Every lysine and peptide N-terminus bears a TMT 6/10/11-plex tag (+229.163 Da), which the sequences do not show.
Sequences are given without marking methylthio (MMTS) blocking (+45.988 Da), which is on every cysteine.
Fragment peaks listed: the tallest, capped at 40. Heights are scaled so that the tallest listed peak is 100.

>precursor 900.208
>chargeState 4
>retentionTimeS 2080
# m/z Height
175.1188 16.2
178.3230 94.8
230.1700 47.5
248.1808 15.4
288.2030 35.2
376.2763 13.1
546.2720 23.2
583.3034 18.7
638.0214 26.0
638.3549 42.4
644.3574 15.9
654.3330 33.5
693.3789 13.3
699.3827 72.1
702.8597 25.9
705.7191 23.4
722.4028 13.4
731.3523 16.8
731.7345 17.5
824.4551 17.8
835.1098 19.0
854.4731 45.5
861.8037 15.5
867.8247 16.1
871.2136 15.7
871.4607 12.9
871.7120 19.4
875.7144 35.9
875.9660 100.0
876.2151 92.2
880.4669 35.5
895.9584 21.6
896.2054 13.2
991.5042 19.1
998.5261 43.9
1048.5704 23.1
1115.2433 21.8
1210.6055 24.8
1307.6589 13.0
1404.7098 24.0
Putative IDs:
#1 NSDNAPEKGNKSPS[+79.9663]PPPDGSPAATPEIR, probability 55%
#2 NSDNAPEKGNKS[+79.9663]PSPPPDGSPAATPEIR, probability 35%
Measured neutral mass: 3596.803 Da
Identified fragments (best match):
175.12: y1
230.17: whole tag
288.20: y2
546.27: b3
654.33: y13++
702.86: y14++
731.35: b5
854.47: y8
875.71: precursor-H3PO4++++
875.97: precursor-H3PO4++++ isotope
876.22: precursor-H3PO4++++ 2nd isotope
895.96: precursor-NH3++++
896.21: precursor-NH3++++ isotope
998.53: y10
1048.57: b14-H3PO4++
1210.61: y12
1307.66: y13
1404.71: y14

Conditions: Sample: Mus musculus. Sample conditions: strain: C57BL/6J; material: quadriceps muscle; extract: TiO2 phosphopeptide enrichment (acetyl-lysine flow-through); sex: male; mixed groups: young, aged, aged + Corylin, pooled reference. Digest: trypsin. Acquired on Orbitrap Fusion Lumos.